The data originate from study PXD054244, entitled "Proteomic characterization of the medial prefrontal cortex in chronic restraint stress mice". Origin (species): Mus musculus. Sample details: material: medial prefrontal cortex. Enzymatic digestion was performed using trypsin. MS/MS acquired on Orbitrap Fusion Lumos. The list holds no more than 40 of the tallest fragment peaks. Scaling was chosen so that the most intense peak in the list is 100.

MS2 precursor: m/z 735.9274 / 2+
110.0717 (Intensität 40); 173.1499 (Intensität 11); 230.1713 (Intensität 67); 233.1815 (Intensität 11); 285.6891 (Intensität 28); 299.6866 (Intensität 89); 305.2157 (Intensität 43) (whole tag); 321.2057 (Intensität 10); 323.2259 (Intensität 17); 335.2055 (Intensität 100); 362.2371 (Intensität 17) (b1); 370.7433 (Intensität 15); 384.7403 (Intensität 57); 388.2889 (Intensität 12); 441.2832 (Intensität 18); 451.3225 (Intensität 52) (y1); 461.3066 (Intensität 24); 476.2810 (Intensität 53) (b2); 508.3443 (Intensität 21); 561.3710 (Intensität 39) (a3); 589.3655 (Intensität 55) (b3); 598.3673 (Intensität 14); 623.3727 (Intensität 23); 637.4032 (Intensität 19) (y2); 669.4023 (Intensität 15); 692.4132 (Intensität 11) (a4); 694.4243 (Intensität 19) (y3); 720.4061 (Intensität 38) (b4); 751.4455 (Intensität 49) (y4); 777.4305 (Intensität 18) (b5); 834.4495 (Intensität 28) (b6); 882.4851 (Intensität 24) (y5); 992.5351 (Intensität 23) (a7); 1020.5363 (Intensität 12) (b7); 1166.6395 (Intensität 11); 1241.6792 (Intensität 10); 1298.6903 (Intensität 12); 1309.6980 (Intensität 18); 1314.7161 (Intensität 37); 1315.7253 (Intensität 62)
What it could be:
#1 [TMTpro]-GNLMGGWK[TMTpro] (99%)
Mods: a TMTpro tag on the N-terminus and a TMTpro tag on K8
Elemental formula: C54[13C]14H109N13[15N]4O16S
Calculated mass: 1469.8310 Da
Precursor error: +6.3 ppm
Matched intensity: 41%
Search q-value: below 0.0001
Observed mass: 1469.840 Da